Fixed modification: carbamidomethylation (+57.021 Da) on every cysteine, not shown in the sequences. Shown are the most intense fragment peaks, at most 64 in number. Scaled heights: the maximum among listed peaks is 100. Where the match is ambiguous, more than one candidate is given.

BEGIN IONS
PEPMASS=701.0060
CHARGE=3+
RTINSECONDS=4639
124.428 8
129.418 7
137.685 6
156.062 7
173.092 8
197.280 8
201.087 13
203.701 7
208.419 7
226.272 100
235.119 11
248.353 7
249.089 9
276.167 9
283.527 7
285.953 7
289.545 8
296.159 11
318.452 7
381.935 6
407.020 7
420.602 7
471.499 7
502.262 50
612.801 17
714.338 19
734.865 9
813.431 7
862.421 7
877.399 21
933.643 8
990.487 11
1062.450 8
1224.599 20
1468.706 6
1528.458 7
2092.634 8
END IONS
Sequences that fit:
- EALATM[+15.9949]PFPHIYPDPETR (fairly high)
Mods: oxidation on M6
Chemical formula: C95H141N23O29S
Theoretical neutral mass: 2099.9986 Da
Mass error: -1.2 ppm
Bonds covered: 8 of 17
Source protein: histidinol-phosphate transaminase (CHLRE_16g672385v5, A8J3D3)
Species: Chlamydomonas reinhardtii
Observed mass: 2099.996 Da
Peak labels:
173.092	a2
201.087	b2
235.119	internal-PH
249.089	internal-TM[+15.9949]
276.167	y2
296.159	b3-H2O
502.262	y4
612.801	b11 2+
714.338	y6
734.865	y12 2+
877.399	b8
990.487	y8
1224.599	b11
1468.706	y12

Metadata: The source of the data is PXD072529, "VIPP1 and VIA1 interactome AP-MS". Species listed for the study: Synechocystis sp. PCC 6803 and Chlamydomonas reinhardtii. Experimental condition: extract: co-immunoprecipitation eluate, in-gel trypsin digest. Proteins were digested with trypsin. Peptide fragmentation: HCD.